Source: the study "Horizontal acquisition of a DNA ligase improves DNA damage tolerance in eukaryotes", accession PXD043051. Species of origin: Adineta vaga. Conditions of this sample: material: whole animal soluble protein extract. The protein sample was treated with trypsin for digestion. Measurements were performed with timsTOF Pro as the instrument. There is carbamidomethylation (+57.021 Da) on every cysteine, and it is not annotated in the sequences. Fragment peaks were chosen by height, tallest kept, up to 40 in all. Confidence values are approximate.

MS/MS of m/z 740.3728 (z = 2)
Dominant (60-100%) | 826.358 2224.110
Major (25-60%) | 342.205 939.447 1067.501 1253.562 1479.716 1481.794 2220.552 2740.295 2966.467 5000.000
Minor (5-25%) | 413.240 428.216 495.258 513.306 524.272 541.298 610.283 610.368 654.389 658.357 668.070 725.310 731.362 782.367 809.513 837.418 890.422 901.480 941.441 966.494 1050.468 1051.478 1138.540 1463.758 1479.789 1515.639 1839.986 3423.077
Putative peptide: ILDAQLTDDGQYK, probability 99%
Modified residues: none
Monoisotopic mass: 1478.7253 Da
Precursor mass error: +3.9 ppm
Matched intensity: 45%
Cleavages seen: 8 of 12
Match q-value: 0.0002
Neutral mass: 1478.731 Da
Residues the ladder does not order: G10-K13
Assignments:
  495.258 y4
  610.283 y5
  725.310 y6
  826.358 y7
  939.447 y8
  1067.501 y9
  1138.540 y10
  1253.562 y11
  342.205 b3
  413.240 b4
  541.298 b5
  654.389 b6
  1050.468 y9-NH3
  524.272 b5-NH3
  513.306 a5
  731.362 precursor-H2O^2
  428.216 LDAQ internal
  1051.478 y9-NH3 iso1